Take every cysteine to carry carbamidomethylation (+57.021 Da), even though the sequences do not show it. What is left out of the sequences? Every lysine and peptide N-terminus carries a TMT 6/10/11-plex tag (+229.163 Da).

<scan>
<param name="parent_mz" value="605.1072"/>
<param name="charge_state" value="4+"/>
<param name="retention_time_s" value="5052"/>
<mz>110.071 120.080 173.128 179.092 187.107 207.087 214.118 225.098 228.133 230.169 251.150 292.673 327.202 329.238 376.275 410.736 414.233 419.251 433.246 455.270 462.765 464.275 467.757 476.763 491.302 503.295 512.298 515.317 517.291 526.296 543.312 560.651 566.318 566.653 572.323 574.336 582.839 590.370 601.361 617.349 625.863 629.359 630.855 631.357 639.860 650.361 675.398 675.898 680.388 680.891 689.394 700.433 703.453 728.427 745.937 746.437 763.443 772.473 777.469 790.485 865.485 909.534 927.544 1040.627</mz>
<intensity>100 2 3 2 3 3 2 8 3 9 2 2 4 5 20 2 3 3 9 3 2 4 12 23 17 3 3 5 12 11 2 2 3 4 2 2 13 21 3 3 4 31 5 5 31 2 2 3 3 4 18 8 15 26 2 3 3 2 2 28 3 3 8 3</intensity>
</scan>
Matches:
  VWNVHSVLNVLHSLVDK | almost certain, 99%
Monoisotopic mass: 2416.3996 Da; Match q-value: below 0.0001; From protein: Eukaryotic translation initiation factor 3 subunit L (Eif3l, Q8QZY1); Precursor neutral mass: 2416.400 Da; Residues whose order the peaks leave open: none
Peaks accounted for: imm(H) 110.071; internal-SV 187.107; internal-HS-H2O 207.087; internal-NV 214.118; internal-HS 225.098; internal-LN 228.133; tag ion 230.169; internal-LH 251.150; internal-VLN 327.202; b1 329.238; y1 376.275; internal-SVLN 414.233; b5++ 433.246; y6-H2O++ 455.270; y6++ 464.275; b6-H2O++ 467.757; b6++ 476.763; y2 491.302; b2 515.317; b7-H2O++ 517.291; b7++ 526.296; b12+++ 543.312; b13+++ 572.323; b8++ 582.839; y3 590.370; a3 601.361; b3 629.359; b9-H2O++ 630.855; b9-H2O++ 13C 631.357; b9++ 639.860; y10-NH3++ 675.398; y10-NH3++ 13C 675.898; b10-H2O++ 680.388; b10-H2O++ 13C 680.891; b10++ 689.394; a4 700.433; y4 703.453; b4 728.427; b11++ 745.937; b11++ 13C 746.437; y5-H2O 772.473; y5 790.485; b5 865.485; y6-H2O 909.534; y6 927.544; y7 1040.627

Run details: Taxon: Mus musculus. Sample conditions: strain: C57BL/6N; sex: male and female mixed in TMT set. Digestion was done with trypsin. Precursors were fragmented using HCD; instrument: Orbitrap Exploris 240.